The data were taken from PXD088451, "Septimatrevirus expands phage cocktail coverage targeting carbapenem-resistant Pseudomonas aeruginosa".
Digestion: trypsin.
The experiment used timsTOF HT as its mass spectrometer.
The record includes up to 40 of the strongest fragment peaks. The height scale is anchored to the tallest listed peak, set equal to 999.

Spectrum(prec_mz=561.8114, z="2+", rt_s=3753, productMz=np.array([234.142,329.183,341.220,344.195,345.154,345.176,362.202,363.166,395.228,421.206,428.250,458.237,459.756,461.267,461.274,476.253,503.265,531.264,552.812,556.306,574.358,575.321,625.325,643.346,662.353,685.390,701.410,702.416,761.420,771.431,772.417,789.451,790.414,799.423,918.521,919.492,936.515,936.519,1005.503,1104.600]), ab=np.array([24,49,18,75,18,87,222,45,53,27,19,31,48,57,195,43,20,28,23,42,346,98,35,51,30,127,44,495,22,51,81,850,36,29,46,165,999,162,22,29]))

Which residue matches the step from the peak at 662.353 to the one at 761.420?
With a residue mass of 99.068, valine (V) matches the gap of 99.067.

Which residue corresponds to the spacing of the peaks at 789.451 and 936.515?
Taking the difference yields 147.064, in agreement with phenylalanine (F), residue mass 147.068.

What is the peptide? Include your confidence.
SVFSQLVQSK
Match confidence: 99%

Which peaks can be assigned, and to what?
y2 234.14, internal SQL 329.18, internal QLV 341.22, y3-H2O 344.20, internal FSQ-H2O 345.15, y3-NH3 345.18, y3 362.20, internal FSQ 363.17, y7^2 395.23, b4 421.21, internal SQLV 428.25, y8-H2O^2 459.76, y4 461.27, internal FSQL 476.25, b5-H2O 531.26, prec-H2O^2 552.81, y5 574.36, b6 662.35, y6-NH3 685.39, y6 702.42, b7 761.42, y7-H2O 771.43, y7-NH3 772.42, y7 789.45, y8-NH3 919.49, y8 936.52

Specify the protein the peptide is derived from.
Capsid and scaffold protein (A0A6M4B771, Pseudomonas phage), residues 335 to 344.

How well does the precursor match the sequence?
The computed m/z is 561.8113; the error is therefore +0.2 ppm.

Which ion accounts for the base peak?
Peak m/z 936.515 -> y8: the last 8 residues (FSQLVQSK), charge 1+.